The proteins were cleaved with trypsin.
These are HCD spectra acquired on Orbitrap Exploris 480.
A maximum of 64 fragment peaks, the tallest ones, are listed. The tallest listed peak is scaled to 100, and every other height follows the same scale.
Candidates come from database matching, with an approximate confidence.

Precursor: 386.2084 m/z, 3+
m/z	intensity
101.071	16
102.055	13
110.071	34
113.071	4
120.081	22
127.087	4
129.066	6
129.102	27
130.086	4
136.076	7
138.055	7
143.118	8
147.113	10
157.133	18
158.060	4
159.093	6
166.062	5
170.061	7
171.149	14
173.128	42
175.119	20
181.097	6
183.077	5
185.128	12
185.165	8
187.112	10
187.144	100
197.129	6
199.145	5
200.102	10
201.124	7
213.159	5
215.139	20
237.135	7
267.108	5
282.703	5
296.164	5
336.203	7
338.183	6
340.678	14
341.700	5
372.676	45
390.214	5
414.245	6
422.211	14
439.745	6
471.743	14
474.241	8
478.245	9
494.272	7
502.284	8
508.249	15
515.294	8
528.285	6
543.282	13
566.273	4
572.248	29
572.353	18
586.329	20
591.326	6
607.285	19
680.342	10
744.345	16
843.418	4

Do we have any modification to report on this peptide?
Yes, the peptide is modified: oxidation on M8.

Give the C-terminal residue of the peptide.
The residue is arginine (R).

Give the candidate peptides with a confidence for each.
TLVVHEVM[+15.9949]GR
Est. probability: 99%
Not ruled out: none close

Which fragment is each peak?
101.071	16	n/a
102.055	13	immonium E
110.071	34	immonium H
113.071	4	n/a
120.081	22	n/a
127.087	4	n/a
129.066	6	n/a
129.102	27	n/a
130.086	4	n/a
136.076	7	n/a
138.055	7	n/a
143.118	8	n/a
147.113	10	n/a
157.133	18	n/a
158.060	4	n/a
159.093	6	n/a
166.062	5	n/a
170.061	7	n/a
171.149	14	n/a
173.128	42	n/a
175.119	20	y1
181.097	6	n/a
183.077	5	n/a
185.128	12	n/a
185.165	8	n/a
187.112	10	n/a
187.144	100	a2
197.129	6	b2-H2O
199.145	5	n/a
200.102	10	n/a
201.124	7	n/a
213.159	5	n/a
215.139	20	b2
237.135	7	n/a
267.108	5	n/a
282.703	5	n/a
296.164	5	n/a
336.203	7	internal-VVH
338.183	6	n/a
340.678	14	y6-CH4SO^2+
341.700	5	n/a
372.676	45	y6^2+
390.214	5	y7-CH4SO^2+
414.245	6	y4-CH4SO
422.211	14	y7^2+
439.745	6	y8-CH4SO^2+
471.743	14	y8^2+
474.241	8	n/a
478.245	9	y4
494.272	7	n/a
502.284	8	n/a
508.249	15	n/a
515.294	8	n/a
528.285	6	y9^2+
543.282	13	n/a
566.273	4	n/a
572.248	29	n/a
572.353	18	n/a
586.329	20	n/a
591.326	6	n/a
607.285	19	y5
680.342	10	y6-CH4SO
744.345	16	y6
843.418	4	y7

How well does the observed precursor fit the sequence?
m/z calculated: 386.2096. Resulting error: -3.2 ppm.

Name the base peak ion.
That peak, m/z 187.144, is a2: the first 2 residues (TL), charge 1+, minus CO.

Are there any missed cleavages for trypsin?
No missed sites.